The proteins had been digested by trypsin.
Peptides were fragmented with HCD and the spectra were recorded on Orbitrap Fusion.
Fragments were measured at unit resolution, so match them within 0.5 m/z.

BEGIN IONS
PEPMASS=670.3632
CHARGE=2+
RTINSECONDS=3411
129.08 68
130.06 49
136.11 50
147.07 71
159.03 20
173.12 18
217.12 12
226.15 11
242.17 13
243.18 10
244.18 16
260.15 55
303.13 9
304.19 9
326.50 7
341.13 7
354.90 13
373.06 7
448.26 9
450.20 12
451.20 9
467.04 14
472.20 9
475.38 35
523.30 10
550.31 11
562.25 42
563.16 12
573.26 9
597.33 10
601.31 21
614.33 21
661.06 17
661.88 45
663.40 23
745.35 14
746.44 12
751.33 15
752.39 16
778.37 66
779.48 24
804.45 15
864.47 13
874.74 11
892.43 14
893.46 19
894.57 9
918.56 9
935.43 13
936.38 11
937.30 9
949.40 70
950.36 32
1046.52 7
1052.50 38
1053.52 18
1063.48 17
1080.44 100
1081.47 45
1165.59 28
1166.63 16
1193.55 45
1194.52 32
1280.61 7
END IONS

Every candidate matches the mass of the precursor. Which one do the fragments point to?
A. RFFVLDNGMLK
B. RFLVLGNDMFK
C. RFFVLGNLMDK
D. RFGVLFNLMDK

RFFVLDNGMLK, choice A. Matched b and y ions stand at 15 for A, 6 for B, 7 for C and 5 for D.

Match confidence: near certain
Peak identities: 147.07 (y_1); 260.15 (y_2); 448.26 (y_4); 562.25 (y_5); 451.20 (b_3); 550.31 (b_4); 663.40 (b_5); 778.37 (b_6); 892.43 (b_7); 949.40 (b_8); 475.38 (b_8++); 1080.44 (b_9); 1193.55 (b_10); 597.33 (b_10++); 242.17 (y_2-H2O); 373.06 (y_3-H2O); 1063.48 (b_9-NH3); 129.08 (a_1); 864.47 (a_7); 1165.59 (y_10-H2O or a_10); 563.16 (y_5 M+1); 779.48 (b_6 M+1); 950.36 (b_8 M+1); 1081.47 (b_9 M+1); 1194.52 (b_10 M+1)